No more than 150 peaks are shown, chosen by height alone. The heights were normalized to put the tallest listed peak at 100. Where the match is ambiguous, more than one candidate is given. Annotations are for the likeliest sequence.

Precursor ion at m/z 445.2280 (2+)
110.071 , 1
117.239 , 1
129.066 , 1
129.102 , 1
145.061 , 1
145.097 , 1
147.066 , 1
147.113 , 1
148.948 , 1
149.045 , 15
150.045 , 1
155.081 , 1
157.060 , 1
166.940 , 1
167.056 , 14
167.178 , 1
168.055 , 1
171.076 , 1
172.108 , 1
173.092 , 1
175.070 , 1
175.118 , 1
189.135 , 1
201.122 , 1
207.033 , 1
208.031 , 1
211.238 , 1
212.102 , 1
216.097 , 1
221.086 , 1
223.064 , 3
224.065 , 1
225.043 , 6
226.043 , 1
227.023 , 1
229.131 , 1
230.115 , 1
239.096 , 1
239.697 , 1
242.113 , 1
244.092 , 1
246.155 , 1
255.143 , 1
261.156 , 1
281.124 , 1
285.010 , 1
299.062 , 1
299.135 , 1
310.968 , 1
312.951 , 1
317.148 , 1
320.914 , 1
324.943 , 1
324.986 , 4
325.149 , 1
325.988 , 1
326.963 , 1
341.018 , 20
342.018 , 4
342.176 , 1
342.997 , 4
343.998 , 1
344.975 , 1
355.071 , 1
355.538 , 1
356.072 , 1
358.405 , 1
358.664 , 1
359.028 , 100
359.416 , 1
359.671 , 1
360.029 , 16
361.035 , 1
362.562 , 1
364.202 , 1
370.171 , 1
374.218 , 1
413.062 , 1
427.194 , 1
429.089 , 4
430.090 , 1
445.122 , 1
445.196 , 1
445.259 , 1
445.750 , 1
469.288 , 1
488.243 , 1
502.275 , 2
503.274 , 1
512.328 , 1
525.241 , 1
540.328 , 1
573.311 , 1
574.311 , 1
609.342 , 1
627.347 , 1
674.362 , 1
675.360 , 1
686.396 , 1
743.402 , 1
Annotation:
502.275 y6
573.311 y7
216.097 b3
674.362 y8
145.061 b2
374.218 y4
299.135 b4-H2O
503.274 y6 isotope
370.171 b5-H2O
574.311 y7 isotope
427.194 b6-H2O
246.155 y2
189.135 y1
172.108 y1-NH3
364.202 y9-H2O(2+)
675.360 y8 isotope
317.148 b4
229.131 y2-NH3
Assignment: SGATAGAAGGR[+14.0157]
Probability: 35%
Next best: something unlisted, 65%
Observed mass: 888.441 Da

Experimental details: The sample under study is from Homo sapiens. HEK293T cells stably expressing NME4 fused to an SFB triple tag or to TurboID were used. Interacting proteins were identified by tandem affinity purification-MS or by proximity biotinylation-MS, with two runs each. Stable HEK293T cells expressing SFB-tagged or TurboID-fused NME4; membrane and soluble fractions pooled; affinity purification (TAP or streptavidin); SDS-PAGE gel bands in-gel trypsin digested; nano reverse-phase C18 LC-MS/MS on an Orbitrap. Conditions of this sample: strain: HEK293T; material: cells; treatment: bait: NME4. The enzyme used for digestion was trypsin. Acquired on Q Exactive HF with HCD.